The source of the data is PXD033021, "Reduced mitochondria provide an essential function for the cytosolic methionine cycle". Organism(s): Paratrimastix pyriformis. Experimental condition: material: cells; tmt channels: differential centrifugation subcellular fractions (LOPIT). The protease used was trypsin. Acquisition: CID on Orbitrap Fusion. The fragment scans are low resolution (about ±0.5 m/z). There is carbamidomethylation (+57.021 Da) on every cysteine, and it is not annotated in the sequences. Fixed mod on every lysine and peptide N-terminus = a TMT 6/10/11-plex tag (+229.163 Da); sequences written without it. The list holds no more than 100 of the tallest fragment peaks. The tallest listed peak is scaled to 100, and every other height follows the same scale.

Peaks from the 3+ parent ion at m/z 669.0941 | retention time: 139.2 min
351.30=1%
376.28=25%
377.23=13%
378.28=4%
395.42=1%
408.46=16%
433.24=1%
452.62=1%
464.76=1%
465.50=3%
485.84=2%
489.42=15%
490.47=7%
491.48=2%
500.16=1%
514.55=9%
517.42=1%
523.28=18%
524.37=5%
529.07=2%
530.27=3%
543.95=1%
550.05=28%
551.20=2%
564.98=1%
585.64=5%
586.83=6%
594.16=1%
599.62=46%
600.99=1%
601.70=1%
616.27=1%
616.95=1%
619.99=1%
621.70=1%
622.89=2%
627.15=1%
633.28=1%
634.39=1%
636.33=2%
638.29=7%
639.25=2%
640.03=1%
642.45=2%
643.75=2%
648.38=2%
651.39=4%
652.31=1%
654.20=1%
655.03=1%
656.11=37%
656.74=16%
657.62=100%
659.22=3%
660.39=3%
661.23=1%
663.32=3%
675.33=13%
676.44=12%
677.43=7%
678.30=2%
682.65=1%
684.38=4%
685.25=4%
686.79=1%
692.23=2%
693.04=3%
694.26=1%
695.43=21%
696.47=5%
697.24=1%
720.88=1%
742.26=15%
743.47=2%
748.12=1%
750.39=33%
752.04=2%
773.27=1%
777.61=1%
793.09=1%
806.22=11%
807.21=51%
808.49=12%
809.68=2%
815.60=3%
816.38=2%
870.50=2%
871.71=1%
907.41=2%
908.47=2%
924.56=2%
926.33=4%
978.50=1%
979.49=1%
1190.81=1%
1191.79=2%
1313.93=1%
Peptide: IKDIVAVLGN[Deamidated]FK (near certain, 98%)
Monoisotopic mass: 2004.2592 Da
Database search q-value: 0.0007
Protein: Nucleolar protein 1 (PAPYR_1303, A0ABQ8UXL4)
Species: Paratrimastix pyriformis
Precursor neutral mass: 2004.260 Da
Fragment matches:
376.28	y1
523.28	y2
638.29	y3
695.43	y4
808.49	y5
907.41	y6
408.46	b3^2+
514.55	b5^2+
550.05	b6^2+
599.62	b7^2+
656.11	b8^2+
684.38	b9^2+
742.26	b10^2+
675.33	b9-18^2+
524.37	y2 iso1
639.25	y3 iso1
696.47	y4 iso1
809.68	y5 iso1